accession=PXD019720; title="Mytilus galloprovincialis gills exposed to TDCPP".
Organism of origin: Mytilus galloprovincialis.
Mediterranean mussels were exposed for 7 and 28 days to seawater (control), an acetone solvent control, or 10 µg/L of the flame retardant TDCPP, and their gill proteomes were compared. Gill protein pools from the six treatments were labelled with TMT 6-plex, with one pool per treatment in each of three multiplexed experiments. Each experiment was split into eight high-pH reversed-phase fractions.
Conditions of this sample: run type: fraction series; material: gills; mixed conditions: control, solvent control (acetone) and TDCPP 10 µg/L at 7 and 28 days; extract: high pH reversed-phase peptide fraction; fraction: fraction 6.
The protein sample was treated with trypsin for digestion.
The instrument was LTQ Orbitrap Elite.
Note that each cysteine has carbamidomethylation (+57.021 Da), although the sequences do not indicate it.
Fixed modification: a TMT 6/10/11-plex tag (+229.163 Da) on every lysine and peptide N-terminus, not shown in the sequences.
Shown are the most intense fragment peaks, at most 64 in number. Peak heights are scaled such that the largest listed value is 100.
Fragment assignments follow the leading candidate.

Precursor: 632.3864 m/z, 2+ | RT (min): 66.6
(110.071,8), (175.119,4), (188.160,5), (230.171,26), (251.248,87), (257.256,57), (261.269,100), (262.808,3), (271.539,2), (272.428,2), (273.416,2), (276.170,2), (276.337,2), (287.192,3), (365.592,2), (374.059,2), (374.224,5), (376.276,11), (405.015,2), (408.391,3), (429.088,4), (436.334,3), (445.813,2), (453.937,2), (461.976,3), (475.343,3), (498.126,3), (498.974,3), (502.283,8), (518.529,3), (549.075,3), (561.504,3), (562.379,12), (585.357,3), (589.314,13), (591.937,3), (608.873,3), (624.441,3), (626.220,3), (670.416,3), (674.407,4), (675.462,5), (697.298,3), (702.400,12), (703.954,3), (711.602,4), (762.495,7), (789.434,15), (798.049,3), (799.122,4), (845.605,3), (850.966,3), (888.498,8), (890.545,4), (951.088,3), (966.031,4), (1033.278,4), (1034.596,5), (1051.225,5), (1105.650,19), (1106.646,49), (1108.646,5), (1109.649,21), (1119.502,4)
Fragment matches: 376.276 -> y_1, 475.343 -> y_2, 562.379 -> y_3, 675.462 -> y_4, 762.495 -> y_5, 890.545 -> y_6, 287.192 -> b_1, 374.224 -> b_2, 502.283 -> b_3, 589.314 -> b_4, 702.400 -> b_5, 789.434 -> b_6, 888.498 -> b_7, 674.407 -> a_5, 230.171 -> tag ion
Interpretation: GSQSISVK
Chance of being right: 0.99
Share of listed intensity explained: 22% | Backbone bonds with an ion: 7 of 7 | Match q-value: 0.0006 | Species: Mytilus galloprovincialis | Precursor neutral mass: 1262.758 Da | Order not shown by the fragments: none